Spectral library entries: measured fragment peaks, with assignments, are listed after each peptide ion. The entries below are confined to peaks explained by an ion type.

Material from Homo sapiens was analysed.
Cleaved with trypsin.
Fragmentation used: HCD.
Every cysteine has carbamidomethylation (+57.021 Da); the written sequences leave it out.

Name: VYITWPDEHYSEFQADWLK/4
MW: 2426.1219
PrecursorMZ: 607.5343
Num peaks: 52
110.071 6 imm(H)
120.080 88 imm(F)
129.102 11 y1-H2O
130.086 10 y1-NH3
136.075 92 imm(Y)
147.112 14 y1
159.091 75 imm(W)
187.143 8 int(IT-CO)
213.085 4 int(PD)
215.138 12 int(IT)
235.143 100 a2
242.185 4 y2-H2O
249.097 7 int(EH-H2O)
260.138 13 int(TW-CO)
260.195 17 y2
263.137 61 b2
267.107 7 int(EH)
270.125 6 int(TW-H2O)
272.174 6 int(WL-CO)
274.116 6 int(DW-CO)
276.133 5 int(FQ)
288.132 12 int(TW)
300.168 3 int(WL)
301.126 4 int(HY)
302.111 10 int(DW)
342.129 3 int(PDE)
360.189 7 int(YIT-H2O)
371.695 6 y6-H2O^2+
373.149 19 int(ADW)
376.224 7 b3
378.199 5 int(YIT)
382.134 3 int(DEH)
430.170 4 int(EHY)
446.274 30 y3
459.258 7 b4-H2O
477.269 8 b4
479.185 11 int(PDEH)
486.234 5 int(ADWL)
517.203 3 int(EHYS)
561.300 24 y4
632.336 71 y5
642.249 15 int(PDEHY)
645.335 6 b5-H2O
729.279 5 int(PDEHYS)
742.390 4 b6-H2O
743.370 23 y6-NH3
760.394 11 b6
882.892 7 y14^2+
883.393 9 y14^2+ isotope
907.457 4 y7
1123.530 6 y9
1286.597 4 y10
Confidence: firm